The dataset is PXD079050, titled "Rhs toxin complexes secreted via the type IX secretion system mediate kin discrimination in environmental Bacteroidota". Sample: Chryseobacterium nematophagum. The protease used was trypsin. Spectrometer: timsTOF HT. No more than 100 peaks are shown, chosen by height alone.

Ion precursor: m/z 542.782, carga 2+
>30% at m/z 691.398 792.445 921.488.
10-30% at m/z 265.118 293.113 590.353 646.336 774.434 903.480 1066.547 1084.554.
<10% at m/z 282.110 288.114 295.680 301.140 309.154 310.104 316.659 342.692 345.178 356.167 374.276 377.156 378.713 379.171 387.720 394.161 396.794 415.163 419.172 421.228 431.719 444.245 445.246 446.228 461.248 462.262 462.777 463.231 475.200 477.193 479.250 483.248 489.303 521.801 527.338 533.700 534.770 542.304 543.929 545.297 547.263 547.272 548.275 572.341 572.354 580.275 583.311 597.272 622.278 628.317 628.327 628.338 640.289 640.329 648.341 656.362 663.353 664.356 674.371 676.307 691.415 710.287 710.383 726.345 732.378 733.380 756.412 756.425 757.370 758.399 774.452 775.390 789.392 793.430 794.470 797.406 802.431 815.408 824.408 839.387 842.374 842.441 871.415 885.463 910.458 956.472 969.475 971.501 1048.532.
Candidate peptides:
  YETTTDKVK - 99%
Chemical formula: C47H77N11O18
Calculated mass: 1083.5448 Da
Explained intensity: 58%
Bonds covered: 6 of 8
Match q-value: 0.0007
Source protein: Gliding motility protein GldN (gldN, A0A3M7LAE5)
Specificity: one end was not made by the enzyme
Residues whose order the peaks leave open: K7-K9
Peak assignments: 374.276 = y3, 489.303 = y4, 590.353 = y5, 295.680 = y5^2, 691.398 = y6, 792.445 = y7, 921.488 = y8, 461.248 = y8^2, 293.113 = b2, 394.161 = b3, 572.341 = y5-H2O, 674.371 = y6-NH3, 774.434 = y7-H2O, 387.720 = y7-H2O^2, 903.480 = y8-H2O, 477.193 = b4-H2O, 265.118 = a2, 1084.554 = prec, 345.178 = internal TDK, 444.245 = internal TDKV, 446.228 = internal TTDK